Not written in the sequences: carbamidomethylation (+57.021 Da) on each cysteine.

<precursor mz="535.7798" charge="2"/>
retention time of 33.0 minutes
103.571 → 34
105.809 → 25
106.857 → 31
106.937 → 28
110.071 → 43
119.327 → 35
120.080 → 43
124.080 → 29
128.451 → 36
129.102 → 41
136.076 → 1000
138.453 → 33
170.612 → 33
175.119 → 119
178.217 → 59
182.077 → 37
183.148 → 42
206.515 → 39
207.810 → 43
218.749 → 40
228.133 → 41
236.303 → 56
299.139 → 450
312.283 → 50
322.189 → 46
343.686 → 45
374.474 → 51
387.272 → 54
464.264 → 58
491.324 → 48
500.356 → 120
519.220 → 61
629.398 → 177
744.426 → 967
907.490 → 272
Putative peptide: YYDELVLR (confidence 99%)
Molecular formula: C50H75N11O15
Theoretical neutral mass: 1069.5444 Da
Error: +0.6 ppm
Matched intensity: 74%
Source protein: Uncharacterized protein (Fjoh_2067, A5FI73)
Location: 867-874
Taxon: Flavobacterium johnsoniae
Residues whose order the peaks leave open: V6-L7
Annotated peaks:
- immonium Y, 136.076
- y(6), 744.426
- a(2), 299.139
- y(7), 907.490
- y(5), 629.398
- y(4), 500.356
- y(1), 175.119
- y(3), 387.272

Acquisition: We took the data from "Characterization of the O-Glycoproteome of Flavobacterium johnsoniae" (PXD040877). Sample: Flavobacterium johnsoniae UW101. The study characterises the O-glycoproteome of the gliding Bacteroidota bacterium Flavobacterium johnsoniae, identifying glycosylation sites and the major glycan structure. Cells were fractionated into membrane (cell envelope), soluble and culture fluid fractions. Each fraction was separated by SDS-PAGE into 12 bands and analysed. Conditions of this sample: strain: UW101; extract: SDS-PAGE gel bands, trypsin digest. For digestion, trypsin was used. MS instrument: Orbitrap Fusion Lumos.